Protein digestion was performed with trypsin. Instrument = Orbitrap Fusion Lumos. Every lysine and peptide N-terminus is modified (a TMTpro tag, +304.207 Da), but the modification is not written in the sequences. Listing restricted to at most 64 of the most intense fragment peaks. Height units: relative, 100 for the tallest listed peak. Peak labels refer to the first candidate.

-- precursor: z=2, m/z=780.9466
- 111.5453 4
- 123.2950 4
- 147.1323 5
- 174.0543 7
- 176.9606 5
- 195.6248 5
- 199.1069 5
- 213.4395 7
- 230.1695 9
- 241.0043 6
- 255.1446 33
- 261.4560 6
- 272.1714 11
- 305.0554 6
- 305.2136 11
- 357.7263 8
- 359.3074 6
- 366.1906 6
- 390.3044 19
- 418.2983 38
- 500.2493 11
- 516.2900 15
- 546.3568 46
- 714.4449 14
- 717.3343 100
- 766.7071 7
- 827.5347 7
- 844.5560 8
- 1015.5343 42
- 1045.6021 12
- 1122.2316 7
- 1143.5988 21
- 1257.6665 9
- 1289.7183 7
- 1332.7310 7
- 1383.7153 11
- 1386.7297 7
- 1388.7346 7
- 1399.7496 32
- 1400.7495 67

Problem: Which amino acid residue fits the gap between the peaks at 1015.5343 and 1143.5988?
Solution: It works out to 128.0645, which fits glutamine (Q) (residue mass 128.0586).

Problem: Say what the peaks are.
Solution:
ion	m/z
y2	272.1714
y4	516.2900
y8	1015.5343
y9	1143.5988
b1	418.2983
b2	546.3568
b4	714.4449
b5	827.5347
b6	1045.6021
b8	1289.7183
y2-NH3	255.1446
y5-NH3	717.3343
a1	390.3044
internal PALW[Dioxidation]	500.2493
tag ion	305.2136

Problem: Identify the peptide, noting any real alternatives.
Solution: LQPALW[Dioxidation]PFPR
Chance of being right: 90%

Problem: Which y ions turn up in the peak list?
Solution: y2, y4, y8 and y9.

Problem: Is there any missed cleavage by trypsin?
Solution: It has none.